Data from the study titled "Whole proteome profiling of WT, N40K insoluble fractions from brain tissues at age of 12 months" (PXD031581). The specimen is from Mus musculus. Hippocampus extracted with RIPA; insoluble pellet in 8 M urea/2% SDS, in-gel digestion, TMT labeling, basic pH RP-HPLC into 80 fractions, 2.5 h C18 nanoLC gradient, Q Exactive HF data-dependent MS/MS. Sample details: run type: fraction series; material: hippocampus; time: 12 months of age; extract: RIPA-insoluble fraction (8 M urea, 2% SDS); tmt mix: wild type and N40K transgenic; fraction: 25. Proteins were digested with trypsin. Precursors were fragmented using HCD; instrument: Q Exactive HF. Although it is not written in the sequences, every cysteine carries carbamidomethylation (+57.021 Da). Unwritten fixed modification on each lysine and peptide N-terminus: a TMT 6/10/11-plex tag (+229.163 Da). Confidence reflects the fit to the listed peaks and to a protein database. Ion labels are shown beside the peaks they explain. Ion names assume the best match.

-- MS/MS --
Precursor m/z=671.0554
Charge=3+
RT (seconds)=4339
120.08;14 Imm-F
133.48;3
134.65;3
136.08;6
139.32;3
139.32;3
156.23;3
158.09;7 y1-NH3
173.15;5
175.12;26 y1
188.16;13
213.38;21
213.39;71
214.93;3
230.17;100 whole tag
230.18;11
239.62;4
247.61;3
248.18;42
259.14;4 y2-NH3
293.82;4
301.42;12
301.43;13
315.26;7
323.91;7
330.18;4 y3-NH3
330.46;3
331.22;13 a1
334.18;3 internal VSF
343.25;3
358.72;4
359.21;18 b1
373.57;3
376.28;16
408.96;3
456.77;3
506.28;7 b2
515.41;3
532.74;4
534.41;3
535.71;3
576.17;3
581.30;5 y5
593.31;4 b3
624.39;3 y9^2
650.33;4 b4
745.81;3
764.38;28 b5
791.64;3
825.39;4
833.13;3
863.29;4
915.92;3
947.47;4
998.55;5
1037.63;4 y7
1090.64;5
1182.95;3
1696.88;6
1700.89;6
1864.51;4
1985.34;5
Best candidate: EFSGNPIKVSFATR - 90%
PTMs: only the fixed ones
Chemical formula: C86[13C]8H149N21[15N]2O25
Error: +6.9 ppm
Neutral mass: 2010.144 Da
Order not fixed by the main ion series: P6-I7, K8-V9, S10-T13